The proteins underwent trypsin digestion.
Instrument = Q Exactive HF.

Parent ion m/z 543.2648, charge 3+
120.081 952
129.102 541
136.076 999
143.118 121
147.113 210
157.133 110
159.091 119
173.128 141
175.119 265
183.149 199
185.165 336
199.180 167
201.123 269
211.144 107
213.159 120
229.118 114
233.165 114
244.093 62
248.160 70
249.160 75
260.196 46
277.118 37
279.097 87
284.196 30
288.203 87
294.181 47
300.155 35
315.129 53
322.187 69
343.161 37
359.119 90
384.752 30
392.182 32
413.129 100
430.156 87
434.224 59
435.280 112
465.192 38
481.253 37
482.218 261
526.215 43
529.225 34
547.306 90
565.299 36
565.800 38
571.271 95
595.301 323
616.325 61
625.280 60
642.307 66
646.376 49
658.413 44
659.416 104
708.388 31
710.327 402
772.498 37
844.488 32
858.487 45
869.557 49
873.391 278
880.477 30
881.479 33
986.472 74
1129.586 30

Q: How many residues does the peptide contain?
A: 13 residues.

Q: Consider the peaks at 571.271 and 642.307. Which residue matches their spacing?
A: The spacing comes out at 71.036. That corresponds to alanine (A), residue mass 71.037.

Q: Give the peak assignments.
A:
immonium Y 136.076
immonium F 120.081
y5 710.327
a2 185.165
y4 595.301
y6 873.391
internal LD-28 201.123
y1 175.119
y3 482.218
b2 213.159
internal LD 229.118
b5 571.271
internal DNE 359.119
internal YD 279.097
internal DNEA 430.156
y7 986.472
y2 322.187
b6 642.307
internal NE 244.093
b6-17 625.280
internal NEA 315.129
y3-17 465.192
internal LDN 343.161
internal LYD 392.182

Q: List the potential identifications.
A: VLDNEALYDIC[Carbamidomethyl]FR
Assignment confidence: 0.99

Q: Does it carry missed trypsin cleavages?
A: None present.

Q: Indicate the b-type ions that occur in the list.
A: b2, b5 and b6.

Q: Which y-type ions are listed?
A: y1, y2, y3, y4, y5, y6 and y7.